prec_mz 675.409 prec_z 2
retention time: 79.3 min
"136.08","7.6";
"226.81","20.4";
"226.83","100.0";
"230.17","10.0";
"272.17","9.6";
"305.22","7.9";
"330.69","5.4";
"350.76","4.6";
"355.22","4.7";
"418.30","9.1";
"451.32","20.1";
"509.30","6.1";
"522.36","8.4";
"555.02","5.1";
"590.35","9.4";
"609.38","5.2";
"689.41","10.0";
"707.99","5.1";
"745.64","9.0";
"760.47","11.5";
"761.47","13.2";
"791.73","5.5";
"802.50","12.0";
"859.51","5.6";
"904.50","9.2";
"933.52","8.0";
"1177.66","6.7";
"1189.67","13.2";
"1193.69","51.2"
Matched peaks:
y2+ +PR: 272.17
y6+: 760.47
b1+ +[+304.2071]-L: 418.30
b3+ +GD: 590.35
b4+ +V: 689.41
b5+ +I: 802.50
immonium Y: 136.08
tag ion: 305.22
Call: [+304.2071]-LGDVIYIPR
Est. probability: 50%
Close rivals: [+304.2071]-LGDVLYIPR (prob. 50%)
Leucine and isoleucine cannot be told apart here.
Measured neutral mass: 1348.803 Da

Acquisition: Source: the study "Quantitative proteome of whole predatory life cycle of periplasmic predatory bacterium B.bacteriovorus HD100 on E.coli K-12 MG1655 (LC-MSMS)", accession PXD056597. Biological source: Bdellovibrio bacteriovorus HD100. Enzyme used for proteolysis: trypsin. These spectra were measured on Orbitrap Fusion Lumos.